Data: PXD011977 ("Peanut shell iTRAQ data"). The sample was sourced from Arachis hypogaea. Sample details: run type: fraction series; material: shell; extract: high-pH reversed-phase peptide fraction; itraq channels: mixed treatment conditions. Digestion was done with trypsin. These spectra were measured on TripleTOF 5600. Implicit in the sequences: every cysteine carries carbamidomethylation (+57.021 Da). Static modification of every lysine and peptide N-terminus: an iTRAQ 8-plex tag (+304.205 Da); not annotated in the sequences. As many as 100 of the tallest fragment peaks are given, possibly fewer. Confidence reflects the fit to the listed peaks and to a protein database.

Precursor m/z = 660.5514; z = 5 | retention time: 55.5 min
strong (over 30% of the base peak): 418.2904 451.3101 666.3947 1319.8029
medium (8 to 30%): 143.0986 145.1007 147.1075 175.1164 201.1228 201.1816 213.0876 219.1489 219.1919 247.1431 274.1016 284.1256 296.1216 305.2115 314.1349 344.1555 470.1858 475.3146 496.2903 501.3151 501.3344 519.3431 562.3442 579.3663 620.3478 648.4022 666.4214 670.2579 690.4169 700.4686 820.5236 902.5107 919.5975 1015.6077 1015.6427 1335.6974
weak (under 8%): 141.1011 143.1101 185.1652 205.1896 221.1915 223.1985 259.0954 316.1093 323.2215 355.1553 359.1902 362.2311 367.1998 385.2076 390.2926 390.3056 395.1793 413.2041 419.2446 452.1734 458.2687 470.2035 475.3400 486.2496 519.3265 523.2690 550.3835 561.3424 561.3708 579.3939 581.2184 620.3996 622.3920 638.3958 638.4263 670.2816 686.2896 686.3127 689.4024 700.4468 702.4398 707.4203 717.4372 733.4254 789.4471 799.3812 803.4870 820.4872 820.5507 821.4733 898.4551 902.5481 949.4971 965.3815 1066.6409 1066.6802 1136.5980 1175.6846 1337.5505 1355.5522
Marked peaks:
| m/z | ion |
|---|---|
| 274.1016 | internal-TGD |
| 284.1256 | internal-PGE |
| 296.1216 | internal-PDT-H2O |
| 305.2115 | tag ion |
| 314.1349 | internal-PDT |
| 359.1902 | internal-TVTG |
| 385.2076 | internal-GDIV |
| 390.3056 | a1 |
| 413.2041 | internal-PDTV |
| 418.2904 | b1 |
| 451.3101 | y1 |
| 470.1858 | internal-PGEAD |
| 501.3344 | b2-H2O |
| 519.3431 | b2 |
| 562.3442 | y2-NH3 |
| 579.3663 | y2 |
| 638.4263 | a3 |
| 648.4022 | b3-H2O |
| 666.4214 | b3 |
| 690.4169 | y3-NH3 |
| 803.4870 | y4-NH3 |
| 820.4872 | b5 |
| 820.5236 | y4 |
| 902.5481 | y5-NH3 |
| 919.5975 | y5 |
| 1066.6409 | y6 |
| 1335.6974 | b10 |
Proposed sequence: ITFPGEADEAPDTVTGDIVFVLQQK
Estimated probability: 0.90
Modifications: only the fixed ones
Formula: C135[13C]14H236N34[15N]2O47
Calculated mass: 3297.7594 Da
Precursor mass error: -11.7 ppm
Intensity explained: 36%
Protein match: DnaJ protein (Ahy_A08g039572, A0A444Y7B3)
Residues: 237-261